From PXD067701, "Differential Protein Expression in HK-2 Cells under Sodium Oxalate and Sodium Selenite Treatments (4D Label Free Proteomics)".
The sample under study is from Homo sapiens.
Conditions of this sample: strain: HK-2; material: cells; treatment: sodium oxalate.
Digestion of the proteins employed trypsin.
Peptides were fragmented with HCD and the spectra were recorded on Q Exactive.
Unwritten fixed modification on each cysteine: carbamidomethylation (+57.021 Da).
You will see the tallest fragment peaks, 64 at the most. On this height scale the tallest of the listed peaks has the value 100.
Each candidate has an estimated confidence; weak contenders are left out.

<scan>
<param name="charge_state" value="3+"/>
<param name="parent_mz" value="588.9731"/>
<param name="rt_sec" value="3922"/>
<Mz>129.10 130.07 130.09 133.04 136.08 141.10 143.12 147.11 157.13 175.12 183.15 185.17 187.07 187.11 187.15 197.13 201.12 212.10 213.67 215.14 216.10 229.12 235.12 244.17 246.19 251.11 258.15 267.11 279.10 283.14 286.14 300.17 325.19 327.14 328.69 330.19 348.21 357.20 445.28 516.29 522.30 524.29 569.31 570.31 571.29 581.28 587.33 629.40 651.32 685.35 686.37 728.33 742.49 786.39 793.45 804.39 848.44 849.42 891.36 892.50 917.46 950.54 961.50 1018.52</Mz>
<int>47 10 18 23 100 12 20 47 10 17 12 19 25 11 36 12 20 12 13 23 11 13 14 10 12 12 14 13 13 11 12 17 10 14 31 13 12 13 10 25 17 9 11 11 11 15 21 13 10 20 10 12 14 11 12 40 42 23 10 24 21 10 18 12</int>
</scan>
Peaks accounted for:
  147.11 y1
  246.19 y2
  522.30 y4
  685.35 y5
  848.44 y6
  961.50 y7
  1018.52 y8
  235.12 b2
  348.21 b3
  516.29 b5
  587.33 b6
  804.39 b8
  917.46 b9
  129.10 y1-H2O
  130.09 y1-NH3
  581.28 y9-NH3++
  330.19 b3-H2O
  569.31 b6-H2O
  786.39 b8-H2O
  133.04 immonium C(cam)
  136.08 immonium Y
Peptide candidates:
* HPIPAACGIYYFEVK	0.99
Elemental formula: C84H121N19O21S
Precursor error: +15.3 ppm
Cleavages seen: 11 of 14
Measured neutral mass: 1763.897 Da